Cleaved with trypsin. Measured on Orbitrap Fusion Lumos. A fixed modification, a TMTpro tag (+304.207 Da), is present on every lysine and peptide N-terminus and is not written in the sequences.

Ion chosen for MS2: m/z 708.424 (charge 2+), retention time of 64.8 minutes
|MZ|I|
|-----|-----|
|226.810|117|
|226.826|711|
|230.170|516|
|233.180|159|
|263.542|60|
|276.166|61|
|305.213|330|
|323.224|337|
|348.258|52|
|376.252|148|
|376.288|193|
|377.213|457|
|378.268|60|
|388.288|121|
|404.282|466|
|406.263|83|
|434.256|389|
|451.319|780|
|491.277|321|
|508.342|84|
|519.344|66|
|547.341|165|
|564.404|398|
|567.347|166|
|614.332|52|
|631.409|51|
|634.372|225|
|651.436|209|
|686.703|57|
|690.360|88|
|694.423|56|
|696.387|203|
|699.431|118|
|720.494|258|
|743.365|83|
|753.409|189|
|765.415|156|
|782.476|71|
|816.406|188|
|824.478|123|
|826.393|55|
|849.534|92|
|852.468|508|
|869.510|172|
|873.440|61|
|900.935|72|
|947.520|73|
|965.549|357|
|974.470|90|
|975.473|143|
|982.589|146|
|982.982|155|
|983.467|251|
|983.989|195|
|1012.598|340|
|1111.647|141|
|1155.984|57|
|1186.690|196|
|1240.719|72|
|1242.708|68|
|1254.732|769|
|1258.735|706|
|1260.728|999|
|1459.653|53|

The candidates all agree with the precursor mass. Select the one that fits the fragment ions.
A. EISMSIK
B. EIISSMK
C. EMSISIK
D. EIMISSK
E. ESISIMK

EISMSIK, listed as A. The b and y ions that match come to 10 for A, 5 for B, 6 for C, 5 for D and 5 for E.

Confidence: near certain, 99%
Peaks accounted for:
451.319 → y1
564.404 → y2
434.256 → b1
305.213 → whole tag
634.372 → b3
651.436 → y3
869.510 → y5
547.341 → b2
765.415 → b4
982.589 → y6
406.263 → a1
947.520 → b6-H2O
782.476 → y4
519.344 → a2
Likely co-fragmented peptide: VYEGVLK (2+, m/z 708.44): b2 567.347, b3 696.387, y4 720.494, b4 753.409, y5 849.534, y6 1012.598